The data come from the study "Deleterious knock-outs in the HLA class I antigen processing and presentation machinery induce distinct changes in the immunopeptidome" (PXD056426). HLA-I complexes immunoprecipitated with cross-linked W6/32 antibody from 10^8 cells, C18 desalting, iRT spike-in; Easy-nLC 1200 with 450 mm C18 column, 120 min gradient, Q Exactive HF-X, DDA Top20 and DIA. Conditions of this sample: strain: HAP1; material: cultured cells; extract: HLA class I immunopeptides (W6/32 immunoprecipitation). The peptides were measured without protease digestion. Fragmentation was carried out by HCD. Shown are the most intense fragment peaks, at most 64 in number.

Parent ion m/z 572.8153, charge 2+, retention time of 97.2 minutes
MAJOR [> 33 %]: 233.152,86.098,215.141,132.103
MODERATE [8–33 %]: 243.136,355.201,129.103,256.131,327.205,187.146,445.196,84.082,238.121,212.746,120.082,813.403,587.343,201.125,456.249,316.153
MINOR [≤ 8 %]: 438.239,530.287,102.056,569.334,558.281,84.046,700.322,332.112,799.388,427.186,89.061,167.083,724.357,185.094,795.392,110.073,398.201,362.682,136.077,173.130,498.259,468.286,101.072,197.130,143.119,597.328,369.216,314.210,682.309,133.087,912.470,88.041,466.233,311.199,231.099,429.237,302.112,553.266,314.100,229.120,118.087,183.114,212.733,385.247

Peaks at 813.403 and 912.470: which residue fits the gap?
With a residue mass of 99.068, valine (V) matches the gap of 99.067.

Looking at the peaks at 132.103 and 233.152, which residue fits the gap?
For a gap of 101.049, the match is threonine (T), with residue mass 101.048.

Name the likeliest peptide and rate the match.
LESDLPSAVTL (confidence 99%)

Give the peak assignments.
y2 233.152, immonium L/I 86.098, a2 215.141, y1 132.103, b2 243.136, internal PSAV 355.201, internal PSA 256.131, b4 445.196, internal PSA-18 238.121, b8 813.403, y6 587.343, internal VT 201.125, internal PSAVT 456.249, internal SDL 316.153, a5 530.287, immonium E 102.056, y6-18 569.334, b5 558.281, immonium E-18 84.046, internal ESD 332.112, b4-18 427.186, internal PS-18 167.083, b7-18 724.357, internal PS 185.094, b8-18 795.392, internal VT-28 173.130, internal LPSA 369.216, y3-18 314.210, b9 912.470, immonium D 88.041, internal ESD-18 314.100, internal DL 229.120, internal VT-18 183.114, y4-18 385.247

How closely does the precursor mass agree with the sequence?
The calculated m/z is 572.8084, so the error is +12.0 ppm.

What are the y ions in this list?
y1, y2 and y6.

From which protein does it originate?
Neuroguidin (NGDN, Q8NEJ9), residues 7 to 17.

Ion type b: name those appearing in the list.
b2, b4, b5, b8 and b9.